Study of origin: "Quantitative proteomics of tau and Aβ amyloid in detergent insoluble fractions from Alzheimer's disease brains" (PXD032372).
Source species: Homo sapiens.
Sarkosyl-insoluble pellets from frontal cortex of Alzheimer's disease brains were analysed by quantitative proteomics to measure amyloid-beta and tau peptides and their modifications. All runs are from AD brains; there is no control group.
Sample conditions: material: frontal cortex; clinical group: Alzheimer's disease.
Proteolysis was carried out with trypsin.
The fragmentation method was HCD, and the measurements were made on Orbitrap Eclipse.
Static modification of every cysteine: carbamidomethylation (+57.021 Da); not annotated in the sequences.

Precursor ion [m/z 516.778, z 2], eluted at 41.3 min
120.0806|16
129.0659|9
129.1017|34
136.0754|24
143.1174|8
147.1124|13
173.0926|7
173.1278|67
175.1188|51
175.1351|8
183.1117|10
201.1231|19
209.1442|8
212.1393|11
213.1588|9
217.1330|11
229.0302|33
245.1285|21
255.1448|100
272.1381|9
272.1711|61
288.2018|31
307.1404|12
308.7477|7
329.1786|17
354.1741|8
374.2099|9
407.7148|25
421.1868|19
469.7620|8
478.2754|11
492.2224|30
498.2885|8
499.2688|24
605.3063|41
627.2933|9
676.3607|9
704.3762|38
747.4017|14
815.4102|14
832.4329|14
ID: SLQVLANCK
Confidence: near certain, 99%
Other candidates: none found
Matched intensity: 37%
Bonds covered: 7 of 8
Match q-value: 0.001
Protein: Ras-specific guanine nucleotide-releasing factor 2 (RASGRF2, O14827)
Protein positions: 346-354
Protein's organism: Homo sapiens
Precursor neutral mass: 1031.541 Da
Peptide ends: one end was not made by the enzyme
Residues whose order the peaks leave open: S1-L2
Labelled peaks:
m/z 129.1017: y1-H2O+
m/z 147.1124: y1+
m/z 173.1278: a2+
m/z 183.1117: b2-H2O+
m/z 201.1231: b2+
m/z 307.1404: y2+
m/z 329.1786: b3+
m/z 421.1868: y3+
m/z 492.2224: y4+
m/z 605.3063: y5+
m/z 704.3762: y6+
m/z 815.4102: y7-NH3+
m/z 832.4329: y7+